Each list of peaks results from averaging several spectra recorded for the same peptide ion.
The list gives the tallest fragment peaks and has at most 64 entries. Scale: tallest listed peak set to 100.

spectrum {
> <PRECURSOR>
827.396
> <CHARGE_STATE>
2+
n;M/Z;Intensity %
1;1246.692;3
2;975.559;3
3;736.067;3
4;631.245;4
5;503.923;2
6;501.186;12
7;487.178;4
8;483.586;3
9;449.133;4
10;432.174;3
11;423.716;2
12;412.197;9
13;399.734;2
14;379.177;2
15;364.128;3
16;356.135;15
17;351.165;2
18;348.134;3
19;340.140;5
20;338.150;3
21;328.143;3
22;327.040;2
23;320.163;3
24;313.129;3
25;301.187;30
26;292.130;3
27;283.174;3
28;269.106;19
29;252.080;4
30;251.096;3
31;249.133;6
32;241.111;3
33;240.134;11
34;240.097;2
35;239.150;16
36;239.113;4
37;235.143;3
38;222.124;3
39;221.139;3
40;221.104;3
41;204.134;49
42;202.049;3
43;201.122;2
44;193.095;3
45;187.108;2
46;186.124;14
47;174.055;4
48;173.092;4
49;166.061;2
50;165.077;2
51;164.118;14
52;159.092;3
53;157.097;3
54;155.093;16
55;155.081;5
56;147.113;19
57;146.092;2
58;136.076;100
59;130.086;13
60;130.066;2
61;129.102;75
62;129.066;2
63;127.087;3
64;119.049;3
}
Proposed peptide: VGYM(+15.99)HWYQQK(+15.99)PGK
Estimated probability: 75%
Could also be: VGYMHW(+15.99)YQQK(+15.99)PGK (5%); VGYMH(+15.99)WYQQK(+15.99)PGK (5%)
The fragments leave the site open.
Fragment ions under the best match: y1 (147.113) | y2 (204.134) | y3 (301.187) | b2 (157.097) | b3 (320.163) | y1-17 (130.086) | y2-18 (186.124) | y2-17 (187.108) | y3-18 (283.174) | a2 (129.102) | int(PG-28) (127.087) | int(PG) (155.081) | int(YQ) (292.130) | imm Y (136.076) | imm W (159.092)

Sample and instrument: Fragmentation used: HCD.